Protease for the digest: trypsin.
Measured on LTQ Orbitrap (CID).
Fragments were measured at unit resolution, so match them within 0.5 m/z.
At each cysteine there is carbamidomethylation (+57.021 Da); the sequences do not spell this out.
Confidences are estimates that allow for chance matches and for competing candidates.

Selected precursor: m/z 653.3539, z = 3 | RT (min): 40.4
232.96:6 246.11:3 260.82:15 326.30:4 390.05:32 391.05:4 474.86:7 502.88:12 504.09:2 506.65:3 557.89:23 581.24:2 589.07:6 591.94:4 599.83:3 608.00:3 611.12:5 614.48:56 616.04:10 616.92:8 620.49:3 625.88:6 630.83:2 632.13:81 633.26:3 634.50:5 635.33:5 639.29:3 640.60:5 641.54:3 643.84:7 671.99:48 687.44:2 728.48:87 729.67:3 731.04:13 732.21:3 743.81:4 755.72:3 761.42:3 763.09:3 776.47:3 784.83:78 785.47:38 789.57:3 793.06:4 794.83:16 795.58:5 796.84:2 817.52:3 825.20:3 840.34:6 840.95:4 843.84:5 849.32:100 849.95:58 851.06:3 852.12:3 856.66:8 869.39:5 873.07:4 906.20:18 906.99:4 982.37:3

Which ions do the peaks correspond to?
a2: 232.96
b2: 260.82
b3: 390.05
b3 isotope: 391.05
b4: 502.88
y9^2: 557.89
y10^2: 614.48
b5: 616.04
y11^2: 671.99
y12^2: 728.48
b6: 731.04
b12^2: 743.81
y13^2: 784.83
y14^2: 849.32
b14^2: 856.66
b15^2 or y15^2: 906.20

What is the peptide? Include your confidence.
M[Oxidation]LEILDIPREM[Oxidation]LPEVK [0.99]

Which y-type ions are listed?
y9, y10, y11, y12, y13 and y14.